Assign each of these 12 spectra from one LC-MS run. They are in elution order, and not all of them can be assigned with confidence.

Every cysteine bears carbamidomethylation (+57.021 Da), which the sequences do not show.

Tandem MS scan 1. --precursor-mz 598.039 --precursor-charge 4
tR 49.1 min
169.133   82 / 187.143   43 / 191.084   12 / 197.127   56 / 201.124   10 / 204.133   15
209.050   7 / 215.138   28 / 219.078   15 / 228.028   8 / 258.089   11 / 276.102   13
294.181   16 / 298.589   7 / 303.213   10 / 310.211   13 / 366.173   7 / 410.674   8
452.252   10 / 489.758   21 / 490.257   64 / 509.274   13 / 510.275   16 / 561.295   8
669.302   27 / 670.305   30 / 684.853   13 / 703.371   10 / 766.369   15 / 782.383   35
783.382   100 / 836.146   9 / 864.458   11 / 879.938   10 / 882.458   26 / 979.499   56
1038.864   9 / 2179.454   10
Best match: MSGLGGQGAVTAAHVMAM[+15.9949]AANKDGK
Reliability: 45%
Other contenders: MSGLGGQGAVTAAHVM[+15.9949]AMAANKDGK (40%)
From protein: Pyruvate:ferredoxin oxidoreductase gamma subunit (porC, A0A0K2G9G6) | Taxon: Nitrospira moscoviensis | Measured neutral mass: 2388.127 Da
Explained peaks (first sequence):
* 670.31 = b8-H2O
* 219.08 = b2
* 766.37 = y15++
* 204.13 = y2
* 276.10 = b3
* 191.08 = a2
* 258.09 = b3-H2O
* 879.94 = y18++
* 703.37 = y7
* 561.30 = y5

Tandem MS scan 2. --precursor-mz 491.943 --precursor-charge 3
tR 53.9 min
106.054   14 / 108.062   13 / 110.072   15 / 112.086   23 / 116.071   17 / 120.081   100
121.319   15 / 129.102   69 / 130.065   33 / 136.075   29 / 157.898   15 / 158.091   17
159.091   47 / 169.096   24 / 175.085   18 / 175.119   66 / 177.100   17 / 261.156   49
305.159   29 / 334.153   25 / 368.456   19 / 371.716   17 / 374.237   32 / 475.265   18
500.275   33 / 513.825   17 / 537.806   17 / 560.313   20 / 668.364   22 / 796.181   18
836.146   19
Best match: AKATGAPAVFWLNK
Reliability: 90%
From protein: Isocitrate dehydrogenase [NADP] (idh, A0A0K2G8E9) | Taxon: Nitrospira moscoviensis | Measured neutral mass: 1472.807 Da
Explained peaks:
* 120.08 = imm. F
* 129.10 = y1-H2O
* 261.16 = y2
* 159.09 = imm. W
* 500.28 = b6
* 374.24 = y3
* 668.36 = b8
* 560.31 = y4

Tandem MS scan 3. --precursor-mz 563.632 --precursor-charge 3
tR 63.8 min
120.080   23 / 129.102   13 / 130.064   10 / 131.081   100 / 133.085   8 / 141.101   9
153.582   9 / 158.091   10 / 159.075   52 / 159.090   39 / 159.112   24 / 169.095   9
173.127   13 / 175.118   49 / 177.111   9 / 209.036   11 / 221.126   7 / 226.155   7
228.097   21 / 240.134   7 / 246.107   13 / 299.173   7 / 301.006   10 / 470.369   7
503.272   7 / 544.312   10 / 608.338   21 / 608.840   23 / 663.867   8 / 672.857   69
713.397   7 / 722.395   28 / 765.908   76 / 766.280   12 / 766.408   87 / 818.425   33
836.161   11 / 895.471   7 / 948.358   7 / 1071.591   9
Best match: SASVEQLRPAFAAWR
Reliability: 99%
From protein: Dihydrofolate synthase/folylpolyglutamate synthase (folC, A0A0K2GAG2) | Taxon: Nitrospira moscoviensis | Measured neutral mass: 1687.874 Da
Explained peaks:
* 131.08 = a2
* 766.41 = y13++ isotope
* 765.91 = y13++
* 672.86 = y11++
* 159.08 = b2
* 175.12 = y1
* 159.09 = imm. W
* 818.43 = y7
* 722.40 = y12++
* 608.84 = y10++ isotope
* 120.08 = imm. F
* 228.10 = b3-H2O
* 608.34 = y10++
* 246.11 = b3
* 544.31 = y9++
* 158.09 = y1-NH3
* 141.10 = int(PA-CO)
* 169.10 = int(PA)
* 503.27 = y4
* 713.40 = y12-H2O++

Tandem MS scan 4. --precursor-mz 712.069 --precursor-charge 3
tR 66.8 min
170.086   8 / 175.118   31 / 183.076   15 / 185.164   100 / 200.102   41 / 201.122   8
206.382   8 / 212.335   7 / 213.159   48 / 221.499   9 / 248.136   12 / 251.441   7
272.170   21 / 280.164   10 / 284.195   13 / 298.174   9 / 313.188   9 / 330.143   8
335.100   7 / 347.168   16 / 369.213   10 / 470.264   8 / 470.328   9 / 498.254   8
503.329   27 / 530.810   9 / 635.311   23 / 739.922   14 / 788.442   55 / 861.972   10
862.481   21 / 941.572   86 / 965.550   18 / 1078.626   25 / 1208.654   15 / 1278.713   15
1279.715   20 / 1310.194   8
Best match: VIAQFPSIAEHPLIDTVKR
Reliability: 99%
From protein: Putative Helicase (C-terminal) (NITMOv2_2415, A0A0K2GCZ6) | Taxon: Nitrospira moscoviensis | Measured neutral mass: 2133.185 Da
Explained peaks:
* 185.16 = a2
* 941.57 = y8
* 788.44 = y14++
* 213.16 = b2
* 200.10 = int(AQ)
* 175.12 = y1
* 503.33 = y4
* 1078.63 = y9
* 635.31 = int(PSIAEH)
* 862.48 = y15++ isotope
* 1279.72 = y11 isotope
* 347.17 = int(AQF)
* 1278.71 = y11
* 739.92 = y13++
* 284.20 = b3
* 861.97 = y15++
* 280.16 = int(PSI-H2O)
* 369.21 = int(PSIA)
* 298.17 = int(PSI)
* 530.81 = y9-H2O++
* 313.19 = int(IAQ)
* 201.12 = int(SI)
* 498.25 = int(PSIAE)

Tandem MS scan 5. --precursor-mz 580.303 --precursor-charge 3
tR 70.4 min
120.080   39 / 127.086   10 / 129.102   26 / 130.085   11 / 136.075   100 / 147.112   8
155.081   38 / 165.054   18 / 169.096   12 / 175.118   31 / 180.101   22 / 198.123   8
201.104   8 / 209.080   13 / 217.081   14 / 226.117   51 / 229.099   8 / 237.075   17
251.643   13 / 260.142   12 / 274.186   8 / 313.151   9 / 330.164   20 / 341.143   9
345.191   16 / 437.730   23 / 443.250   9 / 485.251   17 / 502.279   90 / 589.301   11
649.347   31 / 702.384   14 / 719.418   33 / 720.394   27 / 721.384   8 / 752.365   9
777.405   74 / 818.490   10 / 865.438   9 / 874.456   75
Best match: MKSEILYPGAFPMVR
Reliability: 99%
From protein: TIGR00266 family protein (NITMOv2_4561, A0A0K2GJ25) | Taxon: Nitrospira moscoviensis | Measured neutral mass: 1737.887 Da
Explained peaks:
* 136.08 = imm. Y
* 502.28 = y4
* 874.46 = y8
* 777.41 = y7
* 226.12 = int(PGA)
* 120.08 = imm. F
* 155.08 = int(PG)
* 175.12 = y1
* 649.35 = y5
* 437.73 = y8++
* 330.16 = int(SEI)
* 485.25 = y4-NH3
* 702.38 = b6
* 217.08 = int(SE)
* 251.64 = y4++
* 260.14 = b2
* 589.30 = b5
* 127.09 = int(PG-CO)
* 443.25 = int(SEIL)
* 865.44 = b7
* 201.10 = int(PM-CO)
* 229.10 = int(PM)
* 274.19 = y2

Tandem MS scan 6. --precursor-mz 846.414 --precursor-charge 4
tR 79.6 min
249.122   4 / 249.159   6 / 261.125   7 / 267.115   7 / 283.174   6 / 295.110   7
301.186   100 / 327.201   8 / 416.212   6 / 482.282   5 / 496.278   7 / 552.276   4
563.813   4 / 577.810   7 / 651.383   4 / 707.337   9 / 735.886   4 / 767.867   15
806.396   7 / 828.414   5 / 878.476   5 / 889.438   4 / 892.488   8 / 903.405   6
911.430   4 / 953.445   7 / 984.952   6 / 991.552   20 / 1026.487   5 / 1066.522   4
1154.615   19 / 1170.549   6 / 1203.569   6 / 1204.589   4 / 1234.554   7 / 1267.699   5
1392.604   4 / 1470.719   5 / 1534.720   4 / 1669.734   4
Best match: LPTKPNPSGVYIM[+15.9949]FEGTPYAHLM[+15.9949]VYQDPGK
Reliability: 99%
From protein: Lipoprotein (NITMOv2_1899, A0A0K2GBS1) | Taxon: Nitrospira moscoviensis | Measured neutral mass: 3381.627 Da
Explained peaks:
* 301.19 = y3
* 991.55 = b10
* 1154.62 = b11
* 767.87 = y13++
* 707.34 = y6
* 327.20 = int(PTK)
* 892.49 = b9
* 577.81 = b11++
* 295.11 = int(M[+15.9949]F)
* 261.13 = int(IM[+15.9949])
* 267.12 = int(M[+15.9949]F-CO)
* 496.28 = b10++
* 806.40 = y7
* 953.45 = y8
* 283.17 = y3-H2O
* 1203.57 = y10
* 984.95 = y17++
* 416.21 = y4
* 1267.70 = b12
* 552.28 = int(PNPSGV)
* 889.44 = y8-CH4SO
* 651.38 = b6
* 1534.72 = y13
* 1066.52 = y9
* 911.43 = y16++

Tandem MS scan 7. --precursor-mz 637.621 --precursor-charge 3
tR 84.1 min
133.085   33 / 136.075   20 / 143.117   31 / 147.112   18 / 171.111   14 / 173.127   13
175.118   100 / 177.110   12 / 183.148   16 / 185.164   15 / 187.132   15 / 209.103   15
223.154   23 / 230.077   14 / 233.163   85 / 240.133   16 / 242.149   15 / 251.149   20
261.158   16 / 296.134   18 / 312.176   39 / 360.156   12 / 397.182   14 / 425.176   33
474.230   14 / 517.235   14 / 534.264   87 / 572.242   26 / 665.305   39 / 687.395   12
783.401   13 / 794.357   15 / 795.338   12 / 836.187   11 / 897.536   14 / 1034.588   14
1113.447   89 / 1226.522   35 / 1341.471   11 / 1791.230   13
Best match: LFESAHIGMMEMPFDR
Reliability: 90%
From protein: Branched-chain-amino-acid aminotransferase (ilvE, A0A0K2GA12) | Taxon: Nitrospira moscoviensis | Measured neutral mass: 1909.841 Da
Explained peaks:
* 175.12 = y1
* 1113.45 = y9
* 534.26 = y4
* 233.16 = a2
* 665.31 = y5
* 1226.52 = y10
* 425.18 = int(ESAH)
* 143.12 = int(IG-CO)
* 223.15 = int(HI-CO)
* 251.15 = int(HI)
* 296.13 = int(SAH)
* 261.16 = b2
* 209.10 = int(AH)
* 171.11 = int(IG)
* 517.24 = y4-NH3
* 360.16 = int(PFD)

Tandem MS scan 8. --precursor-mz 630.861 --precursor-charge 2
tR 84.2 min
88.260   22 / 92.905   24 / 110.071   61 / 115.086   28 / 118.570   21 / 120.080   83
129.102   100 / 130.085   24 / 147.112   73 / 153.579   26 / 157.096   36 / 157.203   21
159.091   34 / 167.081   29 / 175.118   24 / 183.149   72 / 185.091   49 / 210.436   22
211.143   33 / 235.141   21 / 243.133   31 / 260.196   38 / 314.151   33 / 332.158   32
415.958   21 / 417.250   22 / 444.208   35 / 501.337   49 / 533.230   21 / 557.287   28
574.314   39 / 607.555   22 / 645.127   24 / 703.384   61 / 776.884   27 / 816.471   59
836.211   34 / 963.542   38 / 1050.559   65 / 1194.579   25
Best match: LPSFLSDAGILK
Reliability: 99%
From protein: Outer membrane protein assembly factor BamA (NITMOv2_3540, A0A0K2GH52) | Taxon: Nitrospira moscoviensis | Measured neutral mass: 1259.707 Da
Explained peaks:
* 129.10 = y1-H2O
* 120.08 = imm. F
* 147.11 = y1
* 183.15 = a2
* 1050.56 = y10
* 703.38 = y7
* 816.47 = y8
* 501.34 = y5
* 574.31 = y11++
* 260.20 = y2
* 963.54 = y9
* 211.14 = b2
* 332.16 = int(PSF)
* 130.09 = y1-NH3

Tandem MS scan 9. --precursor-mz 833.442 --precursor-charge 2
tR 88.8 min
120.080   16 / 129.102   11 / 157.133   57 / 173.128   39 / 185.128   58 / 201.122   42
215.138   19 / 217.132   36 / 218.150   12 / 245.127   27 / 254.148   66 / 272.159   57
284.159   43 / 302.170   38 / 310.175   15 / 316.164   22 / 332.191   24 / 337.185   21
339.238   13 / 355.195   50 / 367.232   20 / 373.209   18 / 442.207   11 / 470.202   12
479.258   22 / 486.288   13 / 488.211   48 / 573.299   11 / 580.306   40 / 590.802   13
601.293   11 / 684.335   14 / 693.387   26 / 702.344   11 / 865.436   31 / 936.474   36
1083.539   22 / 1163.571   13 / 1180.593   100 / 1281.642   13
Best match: ALSLTPFAGDITFNAK
Reliability: 99%
From protein: CRISPR-associated protein Cas7/Cst2/DevR (devR, A0A0K2GBH8) | Taxon: Nitrospira moscoviensis | Measured neutral mass: 1664.869 Da
Explained peaks:
* 1180.59 = y11
* 254.15 = b3-H2O
* 185.13 = b2
* 157.13 = a2
* 272.16 = b3
* 488.21 = int(PFAGD)
* 284.16 = int(SLT-H2O)
* 201.12 = y2-NH3
* 580.31 = y5
* 302.17 = int(SLT)
* 217.13 = int(PF-CO)
* 936.47 = y9
* 865.44 = y8
* 245.13 = int(PF)
* 693.39 = y6
* 332.19 = y3
* 316.16 = int(PFA)
* 1083.54 = y10
* 479.26 = y4
* 367.23 = b4-H2O
* 215.14 = int(LT)
* 120.08 = imm. F
* 1163.57 = y11-NH3
* 1281.64 = y12
* 590.80 = y11++
* 486.29 = b5
* 218.15 = y2
* 601.29 = int(PFAGDI)
* 129.10 = y1-H2O

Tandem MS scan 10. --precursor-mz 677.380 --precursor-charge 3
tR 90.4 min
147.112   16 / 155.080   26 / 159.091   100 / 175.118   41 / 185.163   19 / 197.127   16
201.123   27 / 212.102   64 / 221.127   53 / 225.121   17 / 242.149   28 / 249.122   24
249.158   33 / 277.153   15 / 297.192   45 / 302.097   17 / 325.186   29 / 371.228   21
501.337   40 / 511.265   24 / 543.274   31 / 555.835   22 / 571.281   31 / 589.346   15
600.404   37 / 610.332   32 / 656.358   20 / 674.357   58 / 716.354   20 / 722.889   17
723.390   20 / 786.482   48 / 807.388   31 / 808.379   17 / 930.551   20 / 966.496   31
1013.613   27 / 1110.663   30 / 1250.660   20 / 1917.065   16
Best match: TYKDGELLPGGIWVIQLK
Reliability: 90%
From protein: Metallo-beta-lactamase domain-containing protein (NITMOv2_1319, A0A0K2GAX6) | Taxon: Nitrospira moscoviensis | Measured neutral mass: 2029.118 Da
Explained peaks:
* 159.09 = imm. W
* 212.10 = int(PGG)
* 786.48 = y6
* 501.34 = y4
* 600.40 = y5
* 610.33 = int(PGGIWV)
* 807.39 = b7
* 1110.66 = y10
* 325.19 = int(LPGG)
* 1013.61 = y9
* 511.27 = int(PGGIW)
* 555.84 = y10++
* 371.23 = y3-NH3
* 302.10 = int(DGE)
* 147.11 = y1
* 589.35 = y16+++

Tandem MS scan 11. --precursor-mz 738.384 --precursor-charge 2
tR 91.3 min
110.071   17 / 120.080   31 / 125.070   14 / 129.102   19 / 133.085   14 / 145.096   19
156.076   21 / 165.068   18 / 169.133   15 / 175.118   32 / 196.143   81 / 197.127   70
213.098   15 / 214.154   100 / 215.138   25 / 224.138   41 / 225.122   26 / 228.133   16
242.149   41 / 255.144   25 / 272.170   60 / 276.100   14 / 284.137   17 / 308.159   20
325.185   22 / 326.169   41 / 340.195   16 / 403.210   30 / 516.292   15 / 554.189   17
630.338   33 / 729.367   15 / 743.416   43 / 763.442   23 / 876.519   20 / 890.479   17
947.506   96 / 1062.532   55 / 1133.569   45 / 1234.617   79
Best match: QLTADGFLNLMPR
Reliability: 99%
From protein: Protein TolB (tolB, A0A0K2GGW8) | Taxon: Nitrospira moscoviensis | Measured neutral mass: 1474.753 Da
Explained peaks:
* 214.15 = a2
* 947.51 = y8
* 1234.62 = y11
* 197.13 = int(LT-H2O)
* 272.17 = y2
* 1062.53 = y9
* 1133.57 = y10
* 743.42 = y6
* 326.17 = b3-NH3
* 242.15 = b2
* 224.14 = b2-H2O
* 630.34 = y5
* 175.12 = y1
* 120.08 = imm. F
* 403.21 = y3
* 225.12 = b2-NH3
* 215.14 = int(LT)
* 255.14 = y2-NH3
* 325.19 = b3-H2O
* 890.48 = y7
* 228.13 = int(LN)
* 516.29 = y4

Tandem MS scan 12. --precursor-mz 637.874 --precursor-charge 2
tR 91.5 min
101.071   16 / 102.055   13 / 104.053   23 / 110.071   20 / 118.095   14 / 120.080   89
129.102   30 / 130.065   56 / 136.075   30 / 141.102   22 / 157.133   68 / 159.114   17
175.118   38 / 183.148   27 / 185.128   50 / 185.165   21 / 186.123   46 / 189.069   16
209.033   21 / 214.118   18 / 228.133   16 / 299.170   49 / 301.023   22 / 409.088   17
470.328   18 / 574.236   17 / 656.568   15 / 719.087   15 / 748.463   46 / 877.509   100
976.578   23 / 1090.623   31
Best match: ALNVESFLIIR
Reliability: 99%
From protein: Lipoprotein (NITMOv2_2289, A0A0K2GCM1) | Taxon: Nitrospira moscoviensis | Measured neutral mass: 1273.733 Da
Explained peaks:
* 877.51 = y7
* 120.08 = imm. F
* 157.13 = a2
* 185.13 = b2
* 299.17 = b3
* 748.46 = y6
* 186.12 = int(NV-CO)
* 175.12 = y1
* 1090.62 = y9
* 976.58 = y8
* 214.12 = int(NV)
* 228.13 = int(LN)
* 102.06 = imm. E

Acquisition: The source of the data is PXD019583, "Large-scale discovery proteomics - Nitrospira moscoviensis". Sample organism: Nitrospira moscoviensis. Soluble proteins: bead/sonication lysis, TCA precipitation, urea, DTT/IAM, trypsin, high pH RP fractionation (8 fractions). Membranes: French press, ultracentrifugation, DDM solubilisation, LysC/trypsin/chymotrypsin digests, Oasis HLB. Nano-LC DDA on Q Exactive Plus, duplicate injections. Sample details: run type: fraction series; strain: M-1; genome: NZ_CP011801.1; material: cells; medium: NOB mineral salts medium with nitrite; setting: membrane bioreactor, steady state; extract: soluble protein fraction, high pH reversed-phase fractionated; fraction: high pH fraction 7. Digestion of the proteins employed trypsin.